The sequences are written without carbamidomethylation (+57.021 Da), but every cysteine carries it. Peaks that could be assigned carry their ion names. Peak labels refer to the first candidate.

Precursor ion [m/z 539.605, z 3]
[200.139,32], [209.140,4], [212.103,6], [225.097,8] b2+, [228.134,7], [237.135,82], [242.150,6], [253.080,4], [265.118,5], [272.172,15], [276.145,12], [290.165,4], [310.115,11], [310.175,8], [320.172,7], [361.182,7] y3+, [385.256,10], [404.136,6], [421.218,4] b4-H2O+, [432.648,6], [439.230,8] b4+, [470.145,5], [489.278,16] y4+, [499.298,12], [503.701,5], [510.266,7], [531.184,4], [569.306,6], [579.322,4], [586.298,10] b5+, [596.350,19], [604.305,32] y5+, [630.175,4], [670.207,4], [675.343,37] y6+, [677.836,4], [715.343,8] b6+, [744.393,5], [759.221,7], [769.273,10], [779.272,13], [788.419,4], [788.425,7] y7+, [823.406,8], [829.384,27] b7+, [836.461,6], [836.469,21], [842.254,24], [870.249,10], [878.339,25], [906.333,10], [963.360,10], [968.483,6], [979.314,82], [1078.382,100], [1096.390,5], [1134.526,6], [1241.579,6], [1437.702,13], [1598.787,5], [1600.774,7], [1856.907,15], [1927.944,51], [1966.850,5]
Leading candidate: HSTIFENLAN[+0.9840]KADR [confident]
Calculated mass: 1615.7954 Da; Matched intensity: 18%; Bonds covered: 9 of 13; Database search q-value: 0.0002; Order taken from the database: H1-S2, T3-I4, A12-R14

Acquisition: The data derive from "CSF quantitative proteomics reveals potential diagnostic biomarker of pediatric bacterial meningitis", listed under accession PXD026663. The analysed material came from Homo sapiens. Sample details: material: cerebrospinal fluid. Proteolysis: trypsin. The instrument used was Q Exactive. Note that fragments of known charge are reported as if singly charged.